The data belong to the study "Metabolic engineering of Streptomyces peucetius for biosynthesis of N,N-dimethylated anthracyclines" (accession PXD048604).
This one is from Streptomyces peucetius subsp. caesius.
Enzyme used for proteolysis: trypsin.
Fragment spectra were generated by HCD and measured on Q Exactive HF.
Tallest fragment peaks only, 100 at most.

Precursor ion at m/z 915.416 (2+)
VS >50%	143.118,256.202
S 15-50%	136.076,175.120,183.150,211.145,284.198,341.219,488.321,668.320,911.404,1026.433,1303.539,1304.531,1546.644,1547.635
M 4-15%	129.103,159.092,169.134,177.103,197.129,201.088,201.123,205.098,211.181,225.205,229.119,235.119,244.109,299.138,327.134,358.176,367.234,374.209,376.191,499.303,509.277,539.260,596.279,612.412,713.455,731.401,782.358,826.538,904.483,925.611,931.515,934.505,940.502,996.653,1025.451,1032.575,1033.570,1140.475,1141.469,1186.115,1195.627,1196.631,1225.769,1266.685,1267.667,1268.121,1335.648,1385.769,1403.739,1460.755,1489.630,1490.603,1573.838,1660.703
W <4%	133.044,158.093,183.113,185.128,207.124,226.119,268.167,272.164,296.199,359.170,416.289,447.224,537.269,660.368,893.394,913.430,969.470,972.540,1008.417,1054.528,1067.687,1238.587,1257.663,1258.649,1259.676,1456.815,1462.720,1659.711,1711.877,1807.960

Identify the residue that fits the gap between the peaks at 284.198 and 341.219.
The spacing comes out at 57.021. That corresponds to glycine (G), residue mass 57.021.

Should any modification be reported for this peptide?
Affirmative: carbamidomethylation on the N-terminus.

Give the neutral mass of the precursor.
The expression (m/z − 1.00728) × 2 evaluates to 1828.817 Da.

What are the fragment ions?
y1 +R at 175.120; y3 +SN at 376.191; y4 +Y at 539.260; y5 +G at 596.279; y6 +W at 782.358; y7 +E at 911.404; y8 +N at 1025.451; y9 +D at 1140.475; y10 +Y at 1303.539; y11 +W at 1489.630; y12 +G at 1546.644; y13 +L at 1659.711; b2 +[Carbamidomethyl]-IL at 284.198; b3 +G at 341.219; y1-NH3 at 158.093; y3-NH3 at 359.170; y7-H2O at 893.394; y8-NH3 at 1008.417; a1 at 143.118; a2 at 256.202; internal-GW at 244.109; immonium Y at 136.076; immonium W at 159.092; y10 13C at 1304.531; y12 13C at 1547.635; y13 13C at 1660.703

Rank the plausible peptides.
1) [Carbamidomethyl]-ILGWYDNEWGYSNR, probable

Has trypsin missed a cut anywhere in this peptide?
No site was missed.

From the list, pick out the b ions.
b2 and b3.

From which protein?
Type I glyceraldehyde-3-phosphate dehydrogenase (gap, A0ABY6I3E6), residues 311 to 324.

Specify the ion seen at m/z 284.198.
m/z 284.198 is b2: the first 2 residues (IL), charge 1+.